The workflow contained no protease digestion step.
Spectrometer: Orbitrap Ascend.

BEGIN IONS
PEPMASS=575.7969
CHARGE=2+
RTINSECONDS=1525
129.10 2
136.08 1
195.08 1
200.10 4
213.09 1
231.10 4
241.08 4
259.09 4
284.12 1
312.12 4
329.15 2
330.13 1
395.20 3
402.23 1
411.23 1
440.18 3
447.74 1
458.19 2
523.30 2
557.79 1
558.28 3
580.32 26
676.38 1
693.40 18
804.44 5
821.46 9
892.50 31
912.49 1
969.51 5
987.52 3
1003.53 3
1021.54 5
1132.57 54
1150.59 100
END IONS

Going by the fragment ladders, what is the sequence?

With m/z 575.7969 and charge 2+, the precursor has a neutral mass of 1149.579 Da.

y ladder (C-terminus first), start = water + proton (19.018):
y(n) 395.20: +376.18 = residues left unassigned
y(n) 523.30: +128.10 = K
y(n) 580.32: +57.02 = G
y(n) 693.40: +113.08 = L/I
y(n) 821.46: +128.06 = Q
y(n) 892.50: +71.04 = A
y(n) 1021.54: +129.04 = E
Delta (MH+ - last y): 129.05 = E

We read the b series from the N-terminus, starting from a proton (1.007):
b2 259.09: +258.08 = a mass that would fit E + E
b3 330.13: +71.04 = A
b4 458.19: +128.06 = Q
b(n) 912.49: +454.30 = residues left unassigned
b(n) 969.51: +57.02 = G
(MH+ - H2O) less the final b ion: 163.07 = Y

Given the precursor mass, the b ion at 912.49 and the y ion at 395.20 break bonds that are 156.10 apart: R

Record: peptide EEAQIGKRGY, matched; mass 1149.578 Da, calculated. The mass differences alone cannot distinguish L from I.

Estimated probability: 0.99
Peak labels: imm(Y) 136.08; int AQ 200.10; a2 231.10; b2-H2O 241.08; b2 259.09; b3-H2O 312.12; int EAQ 329.15; b3 330.13; y3 395.20; y7++ 411.23; b4-H2O 440.18; b8-H2O++ 447.74; b4 458.19; y4 523.30; y5 580.32; y6-NH3 676.38; y6 693.40; y7-NH3 804.44; y7 821.46; y8 892.50; b8 912.49; b9 969.51; y9-H2O 1003.53; y9 1021.54; p 1150.59